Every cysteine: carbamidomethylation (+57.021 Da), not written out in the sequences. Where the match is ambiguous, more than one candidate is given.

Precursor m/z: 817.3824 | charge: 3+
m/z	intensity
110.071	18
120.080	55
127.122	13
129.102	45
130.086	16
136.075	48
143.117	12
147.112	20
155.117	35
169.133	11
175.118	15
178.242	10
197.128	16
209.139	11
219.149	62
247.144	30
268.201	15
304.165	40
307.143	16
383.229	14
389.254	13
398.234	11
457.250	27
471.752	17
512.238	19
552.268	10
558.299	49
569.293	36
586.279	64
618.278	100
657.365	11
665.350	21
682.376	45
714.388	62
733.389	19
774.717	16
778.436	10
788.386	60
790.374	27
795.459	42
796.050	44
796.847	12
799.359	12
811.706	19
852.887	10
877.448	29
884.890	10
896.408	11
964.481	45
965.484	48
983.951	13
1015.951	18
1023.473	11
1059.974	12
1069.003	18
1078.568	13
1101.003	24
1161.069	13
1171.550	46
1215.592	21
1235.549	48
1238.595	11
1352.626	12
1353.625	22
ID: none found

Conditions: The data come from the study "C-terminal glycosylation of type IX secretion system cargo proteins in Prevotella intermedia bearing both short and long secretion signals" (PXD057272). The sample was taken from Prevotella intermedia ATCC 25611 = DSM 20706. The sample: strain: ATCC 25611; medium: brain-heart infusion and tryptic soy broth with hemin, vitamin K and cysteine; time: 24 h growth. The sample was digested using trypsin. Analysis was carried out on Orbitrap Fusion Lumos.